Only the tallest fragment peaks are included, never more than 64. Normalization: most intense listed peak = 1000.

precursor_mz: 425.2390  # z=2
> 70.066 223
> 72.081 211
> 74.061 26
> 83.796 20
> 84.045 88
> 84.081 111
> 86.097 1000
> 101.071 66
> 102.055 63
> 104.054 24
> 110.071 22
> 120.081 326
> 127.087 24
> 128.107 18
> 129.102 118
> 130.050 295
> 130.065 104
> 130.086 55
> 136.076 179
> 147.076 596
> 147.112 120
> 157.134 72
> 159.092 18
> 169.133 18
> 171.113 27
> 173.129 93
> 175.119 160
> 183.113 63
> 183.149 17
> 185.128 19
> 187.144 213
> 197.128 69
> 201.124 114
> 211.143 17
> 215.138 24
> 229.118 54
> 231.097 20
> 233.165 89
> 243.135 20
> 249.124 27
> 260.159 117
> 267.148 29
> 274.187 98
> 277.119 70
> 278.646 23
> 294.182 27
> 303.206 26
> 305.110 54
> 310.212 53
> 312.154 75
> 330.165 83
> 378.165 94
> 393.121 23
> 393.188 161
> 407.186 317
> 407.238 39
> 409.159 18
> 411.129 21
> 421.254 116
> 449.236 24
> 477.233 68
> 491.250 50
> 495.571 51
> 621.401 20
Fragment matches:
- 147.08: y1+ +Q
- 260.16: y2+ +L
- 201.12: b2+ +VT
- 330.17: b3+ +E
- 477.23: b4+ +F
- 130.05: y1-NH3+
- 243.14: y2-NH3+
- 183.11: b2-H2O+
- 312.15: b3-H2O+
- 173.13: a2+
- 449.24: a4+
- 231.10: TE internal
- 249.12: EF-CO internal
- 277.12: EF internal
- 378.17: TEF internal
- 491.25: TEFL internal
- 72.08: Imm-V
- 74.06: Imm-T
- 84.05: Imm-E-H2O
- 86.10: Imm-L/I
- 101.07: Imm-Q
- 102.06: Imm-E
- 120.08: Imm-F
Top candidate: VTEFLLQ (fairly high)
Mods: none
Chemical formula: C40H64N8O12
Theoretical neutral mass: 848.4644 Da
Precursor mass error: -1.1 ppm
Matched intensity: 55%
Bond coverage: 5 of 6
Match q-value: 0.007
Source protein: AB hydrolase-1 domain-containing protein (PSYICH_LOCUS13468, A0A9P0D9W1)
Taxon: Psylliodes chrysocephalus
Observed mass: 848.463 Da

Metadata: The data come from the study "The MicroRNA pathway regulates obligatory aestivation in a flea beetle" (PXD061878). Organism of origin: Psylliodes chrysocephalus. The sample: material: whole body, adult females (pool of 4). The protein sample was treated with trypsin for digestion. Instrument: Q Exactive (fragmentation by HCD).